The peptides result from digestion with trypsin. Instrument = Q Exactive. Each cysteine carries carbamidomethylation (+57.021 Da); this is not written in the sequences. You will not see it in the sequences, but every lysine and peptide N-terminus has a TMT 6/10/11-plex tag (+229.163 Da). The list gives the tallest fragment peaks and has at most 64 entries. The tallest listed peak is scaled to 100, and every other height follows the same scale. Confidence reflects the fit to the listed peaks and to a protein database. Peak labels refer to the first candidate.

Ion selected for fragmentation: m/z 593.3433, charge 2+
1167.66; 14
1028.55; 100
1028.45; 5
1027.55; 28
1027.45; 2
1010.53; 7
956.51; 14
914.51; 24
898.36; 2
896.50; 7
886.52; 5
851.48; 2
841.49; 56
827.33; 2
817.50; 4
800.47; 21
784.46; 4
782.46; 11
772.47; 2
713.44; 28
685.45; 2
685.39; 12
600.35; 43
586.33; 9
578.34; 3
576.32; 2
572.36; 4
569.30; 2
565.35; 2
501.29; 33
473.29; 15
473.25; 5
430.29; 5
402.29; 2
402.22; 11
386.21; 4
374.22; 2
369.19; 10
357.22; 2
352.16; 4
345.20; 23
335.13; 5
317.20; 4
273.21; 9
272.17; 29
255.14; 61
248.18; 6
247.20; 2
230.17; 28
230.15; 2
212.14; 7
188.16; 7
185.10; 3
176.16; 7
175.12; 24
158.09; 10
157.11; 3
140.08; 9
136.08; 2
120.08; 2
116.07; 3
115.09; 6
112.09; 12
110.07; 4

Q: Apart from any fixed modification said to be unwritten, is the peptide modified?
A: No.

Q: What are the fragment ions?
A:
255.14 y2-NH3
841.49 y8
600.35 b4
501.29 b3
272.17 y2
230.17 whole tag
713.44 b5
914.51 b7
175.12 y1
345.20 b1
800.47 b6
473.29 a3
112.09 immonium R-NH3
685.39 y6
402.22 b2
782.46 b6-H2O
369.19 y3-NH3
158.09 y1-NH3
586.33 y5
896.50 b7-H2O
886.52 a7
473.25 y4
784.46 y7
386.21 y3
317.20 a1
157.11 y1-H2O
772.47 a6
685.45 a5
569.30 y5-NH3
374.22 a2

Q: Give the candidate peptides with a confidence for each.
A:
- DGVVLSNPR (99%)

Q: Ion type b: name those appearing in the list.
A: b1, b2, b3, b4, b5, b6 and b7.

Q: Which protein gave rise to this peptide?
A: Probable tRNA N6-adenosine threonylcarbamoyltransferase (osgep, A7SXZ6), residues 21 to 29.

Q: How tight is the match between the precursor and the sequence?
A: With a calculated m/z of 593.3431, the error comes to +0.4 ppm.